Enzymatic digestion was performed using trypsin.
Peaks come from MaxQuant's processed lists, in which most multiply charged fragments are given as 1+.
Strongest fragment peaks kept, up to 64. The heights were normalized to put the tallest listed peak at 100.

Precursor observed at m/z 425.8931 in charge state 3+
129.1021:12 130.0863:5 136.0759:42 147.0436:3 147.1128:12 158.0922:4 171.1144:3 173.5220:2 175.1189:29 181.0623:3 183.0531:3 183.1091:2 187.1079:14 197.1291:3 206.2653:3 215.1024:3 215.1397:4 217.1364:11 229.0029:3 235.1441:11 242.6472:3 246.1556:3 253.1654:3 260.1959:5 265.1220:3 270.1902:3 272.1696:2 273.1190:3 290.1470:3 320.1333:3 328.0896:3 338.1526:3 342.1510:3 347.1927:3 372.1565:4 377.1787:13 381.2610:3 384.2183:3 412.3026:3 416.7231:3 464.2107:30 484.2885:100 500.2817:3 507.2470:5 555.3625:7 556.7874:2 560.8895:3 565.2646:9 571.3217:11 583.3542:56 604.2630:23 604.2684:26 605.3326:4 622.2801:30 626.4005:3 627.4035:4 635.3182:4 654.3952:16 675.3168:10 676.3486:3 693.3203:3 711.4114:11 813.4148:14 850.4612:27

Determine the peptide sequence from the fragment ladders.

At charge 3+, a precursor m/z of 425.8931 gives a neutral mass of 1274.657 Da.

y series, read from the C-terminus, beginning at water plus a proton (19.018):
y1 175.1189: +156.1011 = R
y2 290.1470: +115.0281 = D
y3 377.1787: +87.0317 = S
y4 464.2107: +87.0320 = S
y5 565.2646: +101.0539 = T
y6 622.2801: +57.0155 = G
y7 693.3203: +71.0402 = A
From the last y ion up to MH+: 582.34 = a gap of unknown composition

Start at 1.007 (a proton) and follow the b series from the N-terminus:
b2 270.1902: +269.1829 = possibly L/I + R (order not shown)
b4 484.2885: +214.0983 = possibly D + V (order not shown)
b5 583.3542: +99.0657 = V
b6 654.3952: +71.0410 = A
b7 711.4114: +57.0162 = G

From these steps alone: <gap 269.1829><gap 214.0983>VAGTSSDR.

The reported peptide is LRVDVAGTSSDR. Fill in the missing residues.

LR weighs 269.185, for the gap of 269.1829.
VD weighs 214.095, for the gap of 214.0983.
Whole peptide: calculated 1274.658 Da, measured 1274.657.

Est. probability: 99%
Annotation: y1 175.1189, y2 290.1470, y3 377.1787, y4 464.2107, y5 565.2646, y6 622.2801, y7 693.3203, b2 270.1902, b4 484.2885, b4++ 242.6472, b5 583.3542, b6 654.3952, b7 711.4114, y1-NH3 158.0922, y2-NH3 273.1190, y6-H2O 604.2684, y7-H2O 675.3168, y7-H2O++ 338.1526, b2-NH3 253.1654, a5 555.3625, a6 626.4005, int. VA 171.1144, int. VD-CO 187.1079, int. VD 215.1024